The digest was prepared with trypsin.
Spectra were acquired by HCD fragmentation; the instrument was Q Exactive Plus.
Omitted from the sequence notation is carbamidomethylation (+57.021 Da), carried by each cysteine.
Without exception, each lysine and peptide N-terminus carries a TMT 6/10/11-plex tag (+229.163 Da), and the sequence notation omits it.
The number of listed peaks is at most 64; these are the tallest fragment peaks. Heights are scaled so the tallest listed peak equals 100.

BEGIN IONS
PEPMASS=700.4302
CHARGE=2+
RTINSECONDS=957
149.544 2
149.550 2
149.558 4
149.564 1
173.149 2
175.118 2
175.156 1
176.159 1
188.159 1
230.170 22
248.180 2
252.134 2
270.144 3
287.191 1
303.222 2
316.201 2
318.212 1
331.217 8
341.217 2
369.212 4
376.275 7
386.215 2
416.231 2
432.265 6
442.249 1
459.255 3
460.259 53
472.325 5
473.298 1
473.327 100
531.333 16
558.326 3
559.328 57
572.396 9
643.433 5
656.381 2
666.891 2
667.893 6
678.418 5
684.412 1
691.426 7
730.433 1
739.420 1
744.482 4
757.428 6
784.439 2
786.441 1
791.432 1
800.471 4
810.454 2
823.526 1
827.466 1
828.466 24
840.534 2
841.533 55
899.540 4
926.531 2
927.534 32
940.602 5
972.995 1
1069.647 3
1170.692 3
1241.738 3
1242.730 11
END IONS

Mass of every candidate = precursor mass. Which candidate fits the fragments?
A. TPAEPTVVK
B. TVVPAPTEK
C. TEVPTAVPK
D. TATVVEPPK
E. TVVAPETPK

(C)

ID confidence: 99%
Peak assignments: tag ion = 230.17 | PTA-H2O internal = 252.13 | PTA internal = 270.14 | a1 = 303.22 | b1 = 331.22 | VPTA internal = 369.21 | y1 = 376.28 | a2 = 432.27 | b2-H2O = 442.25 | b2 = 460.26 | y2 = 473.33 | a3 = 531.33 | b3 = 559.33 | y3 = 572.40 | y4 = 643.43 | b4 = 656.38 | prec-H2O(2+) = 691.43 | b5-H2O = 739.42 | y5 = 744.48 | b5 = 757.43 | a6 = 800.47 | b6-H2O = 810.45 | y6-H2O = 823.53 | b6 = 828.47 | y6 = 841.53 | a7 = 899.54 | b7 = 927.53 | y7 = 940.60 | y8 = 1069.65